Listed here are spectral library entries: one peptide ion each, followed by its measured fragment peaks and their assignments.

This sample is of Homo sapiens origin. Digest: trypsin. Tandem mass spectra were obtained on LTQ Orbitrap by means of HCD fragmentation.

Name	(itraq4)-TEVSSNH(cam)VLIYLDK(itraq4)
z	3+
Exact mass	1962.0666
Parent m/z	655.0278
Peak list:
101.088 = 7
103.054 = 6
110.071 = 16 (imm. H)
120.081 = 12
122.071 = 9
136.076 = 14 (imm. Y)
145.108 = 18 (whole tag)
167.093 = 67
175.118 = 6
246.193 = 9
291.214 = 100 (y1)
375.197 = 6 (b2)
388.267 = 6
392.261 = 14
402.246 = 9
406.240 = 16 (y2)
456.220 = 8
456.735 = 10
464.732 = 26
470.216 = 11 (b7-NH3++)
474.267 = 11 (b3)
478.730 = 52 (b7++)
490.785 = 7
514.271 = 12
519.324 = 18 (y3)
528.263 = 9 (b8++)
528.765 = 10 (b8++ isotope)
543.288 = 7 (b4-H2O)
584.806 = 9 (b9++)
585.307 = 13 (b9++ isotope)
596.826 = 7
614.330 = 7
620.002 = 11
620.335 = 20
641.347 = 6 (b10++)
682.386 = 26 (y4)
744.365 = 11 (b6-H2O)
762.377 = 23 (b6)
795.473 = 10 (y5)
908.553 = 7 (y6)
Estimated probability: 90%

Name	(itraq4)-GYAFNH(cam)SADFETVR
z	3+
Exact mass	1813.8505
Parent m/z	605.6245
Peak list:
101.087 = 12
103.054 = 12
110.071 = 39 (imm. H)
120.081 = 27 (imm. F)
122.071 = 20
130.065 = 15
132.080 = 11
136.076 = 19 (imm. Y)
141.102 = 12
145.108 = 17 (whole tag)
163.119 = 10
167.093 = 100
175.119 = 26 (y1)
202.129 = 12 (b1)
291.215 = 62
362.253 = 16
365.193 = 27 (b2)
375.236 = 25 (y3)
388.269 = 27
402.247 = 18
409.253 = 13
422.258 = 11
424.218 = 10
432.217 = 10
436.230 = 39 (b3)
437.702 = 15 (b6-NH3++)
438.286 = 12
446.215 = 12 (b6++)
466.766 = 22
475.335 = 11
475.734 = 10
555.304 = 12 (a4)
583.300 = 14 (b4)
593.944 = 17
599.621 = 17 (precursor-H2O+++)
651.348 = 38 (y5)
697.342 = 69 (b5)
766.375 = 12 (y6)
837.411 = 12 (y7)
925.447 = 11
Estimated probability: 90%

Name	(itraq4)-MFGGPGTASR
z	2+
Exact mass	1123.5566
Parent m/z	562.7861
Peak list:
101.088 = 17
110.071 = 13
120.081 = 12 (imm. F)
127.087 = 7 (internal GP-CO)
136.076 = 13
145.108 = 36 (whole tag)
145.113 = 23
155.081 = 8 (internal GP)
158.092 = 17 (y1-NH3)
167.093 = 9
175.119 = 26 (y1)
238.119 = 13
272.172 = 10
276.152 = 11 (b1)
291.215 = 41
315.214 = 10
348.236 = 31
372.236 = 8
378.248 = 21
434.237 = 8 (y4)
434.288 = 9
462.282 = 10
477.280 = 8
480.241 = 12 (b3)
489.280 = 12
491.257 = 8 (y5)
499.263 = 15
530.802 = 10
537.264 = 20 (b4)
553.781 = 9 (precursor-H2O++)
585.814 = 27
588.310 = 43 (y6)
598.332 = 10
645.331 = 40 (y7)
663.380 = 13
691.338 = 9 (b6)
702.353 = 100 (y8)
810.448 = 9
849.421 = 86 (y9)
980.461 = 43
Estimated probability: 99%